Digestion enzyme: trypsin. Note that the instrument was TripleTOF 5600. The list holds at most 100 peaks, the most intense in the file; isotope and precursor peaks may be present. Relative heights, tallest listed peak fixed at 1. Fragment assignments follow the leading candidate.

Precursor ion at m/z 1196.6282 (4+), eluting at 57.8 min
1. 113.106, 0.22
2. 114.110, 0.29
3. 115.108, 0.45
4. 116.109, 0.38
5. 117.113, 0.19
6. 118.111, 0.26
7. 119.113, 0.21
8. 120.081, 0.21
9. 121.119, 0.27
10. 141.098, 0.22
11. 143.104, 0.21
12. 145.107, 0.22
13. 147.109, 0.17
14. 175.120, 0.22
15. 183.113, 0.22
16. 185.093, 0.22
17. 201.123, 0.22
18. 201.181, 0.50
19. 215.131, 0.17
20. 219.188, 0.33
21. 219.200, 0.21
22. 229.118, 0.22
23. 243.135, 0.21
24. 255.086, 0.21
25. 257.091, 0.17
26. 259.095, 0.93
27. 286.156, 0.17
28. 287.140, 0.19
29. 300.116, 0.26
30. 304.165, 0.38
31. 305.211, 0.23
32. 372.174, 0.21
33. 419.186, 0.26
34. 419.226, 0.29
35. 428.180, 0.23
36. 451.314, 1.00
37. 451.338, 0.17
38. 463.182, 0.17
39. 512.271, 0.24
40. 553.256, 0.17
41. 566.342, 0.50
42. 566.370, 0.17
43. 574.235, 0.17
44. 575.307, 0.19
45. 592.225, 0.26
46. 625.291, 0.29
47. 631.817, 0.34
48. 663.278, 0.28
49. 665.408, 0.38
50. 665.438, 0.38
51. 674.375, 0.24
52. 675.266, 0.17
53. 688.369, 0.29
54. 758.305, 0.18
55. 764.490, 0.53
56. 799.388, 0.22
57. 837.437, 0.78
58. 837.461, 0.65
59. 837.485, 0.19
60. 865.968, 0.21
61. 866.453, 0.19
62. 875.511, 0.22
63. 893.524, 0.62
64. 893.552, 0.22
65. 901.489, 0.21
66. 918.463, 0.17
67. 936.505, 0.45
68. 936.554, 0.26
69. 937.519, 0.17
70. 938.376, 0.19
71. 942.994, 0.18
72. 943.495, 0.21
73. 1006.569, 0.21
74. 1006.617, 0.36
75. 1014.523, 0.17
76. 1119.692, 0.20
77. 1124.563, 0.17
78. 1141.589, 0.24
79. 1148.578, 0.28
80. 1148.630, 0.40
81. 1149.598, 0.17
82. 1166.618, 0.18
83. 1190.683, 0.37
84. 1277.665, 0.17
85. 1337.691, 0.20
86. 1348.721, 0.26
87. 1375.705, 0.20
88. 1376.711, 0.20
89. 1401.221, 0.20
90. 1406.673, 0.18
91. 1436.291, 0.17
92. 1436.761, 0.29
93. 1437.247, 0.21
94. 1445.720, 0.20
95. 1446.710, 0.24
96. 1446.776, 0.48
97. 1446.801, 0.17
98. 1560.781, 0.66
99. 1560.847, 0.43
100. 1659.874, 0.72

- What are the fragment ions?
  y1	451.314
y2	566.342
y3	665.408
y4	764.490
y5	893.524
y6	1006.617
y7	1119.692
b4	837.461
b4^2	419.226
b5	936.505
b7	1148.578
b9^2	631.817
b10	1375.705
b10^2	688.369
b11	1446.776
b12	1560.781
b13	1659.874
b14^2	865.968
b15^2	901.489
b22^2	1277.665
y5-H2O	875.511
b16-H2O^2	942.994
PSD internal	300.116
GFV internal	304.165
PSDY internal	463.182
PSDYE internal	592.225
intact tag	305.211
reporter ion	113.106
reporter ion	114.110
reporter ion	115.108
reporter ion	116.109
reporter ion	117.113
reporter ion	118.111
reporter ion	119.113
reporter ion	121.119
b16-H2O^2 iso1	943.495
b10 iso1	1376.711

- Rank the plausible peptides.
  [iTRAQ8plex]-FRNDVPDGGLANVAATVMNLHGFVAPSDYETTLIEVVDK[iTRAQ8plex]
Confidence: 99%
Other candidates: n/a

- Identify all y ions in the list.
  y1, y2, y3, y4, y5, y6 and y7.

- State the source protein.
  2,3-bisphosphoglycerate-independent phosphoglycerate mutase (Ahy_A04g018609, A0A445DE35), residues 522 to 560; number of other genes with the same peptide: 1.

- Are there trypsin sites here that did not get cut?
  The chain stayed uncut after R2, which makes 1.